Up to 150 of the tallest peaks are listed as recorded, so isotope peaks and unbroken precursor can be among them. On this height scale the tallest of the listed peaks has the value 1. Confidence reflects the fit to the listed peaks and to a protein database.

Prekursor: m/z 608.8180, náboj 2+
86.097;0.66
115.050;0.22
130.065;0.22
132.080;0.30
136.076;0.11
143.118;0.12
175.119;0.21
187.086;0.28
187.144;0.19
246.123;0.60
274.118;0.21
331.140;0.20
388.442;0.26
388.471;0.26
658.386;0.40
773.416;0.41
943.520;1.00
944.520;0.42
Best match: SWGIDQIIER
Chance of being right: 0.99
Modified residues: none
Calculated mass: 1215.6248 Da
Error: -2.7 ppm
Share of listed intensity explained: 68%
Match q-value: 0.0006
Organism: Bos taurus
Order taken from the database: S1-W2, Q6-E9
Labelled peaks: y1 +R at 175.12 | y5 at 658.39 | y6 +D at 773.42 | y8 +GI at 943.52 | b2 +SW at 274.12 | b3 +G at 331.14 | a2 at 246.12 | Imm-L/I at 86.10 | y8 13C at 944.52

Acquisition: Material from Bos taurus was analysed. The sample: strain: TBL20 (BL20 infected with Theileria annulata Hissar); material: extracellular vesicles from culture supernatant; treatment: Theileria annulata infection; time: 12 hours conditioning; medium: RPMI with 20% EV-depleted fetal calf serum; extract: ultracentrifugation EV pellet, tryptic digest. Enzyme used for proteolysis: trypsin. The instrument was Q Exactive.